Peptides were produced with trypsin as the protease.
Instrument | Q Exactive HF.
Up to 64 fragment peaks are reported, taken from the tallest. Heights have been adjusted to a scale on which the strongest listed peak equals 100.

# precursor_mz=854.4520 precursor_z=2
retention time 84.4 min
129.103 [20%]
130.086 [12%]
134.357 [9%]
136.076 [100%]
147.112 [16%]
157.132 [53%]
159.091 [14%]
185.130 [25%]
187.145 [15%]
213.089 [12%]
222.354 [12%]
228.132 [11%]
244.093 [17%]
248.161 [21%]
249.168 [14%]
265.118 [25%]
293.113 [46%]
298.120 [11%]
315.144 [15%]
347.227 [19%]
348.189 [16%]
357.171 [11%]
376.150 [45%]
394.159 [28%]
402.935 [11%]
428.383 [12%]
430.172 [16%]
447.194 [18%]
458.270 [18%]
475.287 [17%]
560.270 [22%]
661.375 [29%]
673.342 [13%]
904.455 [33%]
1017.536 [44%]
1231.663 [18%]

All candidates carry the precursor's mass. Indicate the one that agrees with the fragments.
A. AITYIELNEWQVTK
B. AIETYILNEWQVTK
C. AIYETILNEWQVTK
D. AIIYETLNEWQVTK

C

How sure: 99%
Peak assignments:
129.103  y1-18
130.086  y1-17
136.076  immonium Y
147.112  y1
157.132  a2
159.091  immonium W
185.130  b2
244.093  internal NE
248.161  y2
265.118  internal YE-28
293.113  internal YE
315.144  internal WQ
347.227  y3
348.189  b3
376.150  internal YET-18
394.159  internal YET
430.172  internal NEW
458.270  y4-17
475.287  y4
560.270  b5-18
661.375  y5
904.455  y7
1017.536  y8
1231.663  y10